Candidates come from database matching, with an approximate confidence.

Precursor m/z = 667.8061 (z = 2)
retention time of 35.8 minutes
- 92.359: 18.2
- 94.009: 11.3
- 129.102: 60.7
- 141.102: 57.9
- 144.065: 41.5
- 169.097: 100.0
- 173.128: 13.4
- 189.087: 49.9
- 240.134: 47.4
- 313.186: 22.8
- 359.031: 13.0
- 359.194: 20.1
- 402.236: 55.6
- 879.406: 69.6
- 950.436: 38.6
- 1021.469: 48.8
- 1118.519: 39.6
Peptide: DTPAASSSESPSKA (strong)
Formula: C53H87N15O25; Monoisotopic mass: 1333.5998 Da; Error: -1.6 ppm; Bonds covered: 5 of 13; Protein match: Uncharacterized protein (LOC100526984, C6T2Y2); Position in protein: 153-166; Species: Glycine max
Identified fragments: 141.102: int. PA-CO | 169.097: int. PA | 189.087: a2 | 240.134: int. PAA | 313.186: int. PSK | 402.236: y4 | 879.406: y9 | 950.436: y10 | 1021.469: y11 | 1118.519: y12

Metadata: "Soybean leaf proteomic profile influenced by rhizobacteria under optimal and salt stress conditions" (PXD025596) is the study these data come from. The origin of the sample is Glycine max. Conditions of this sample: material: leaf; setting: growth chamber, vermiculite; time: 28 days after planting. Proteolysis was carried out with trypsin. Mass spectrometer: Q Exactive HF.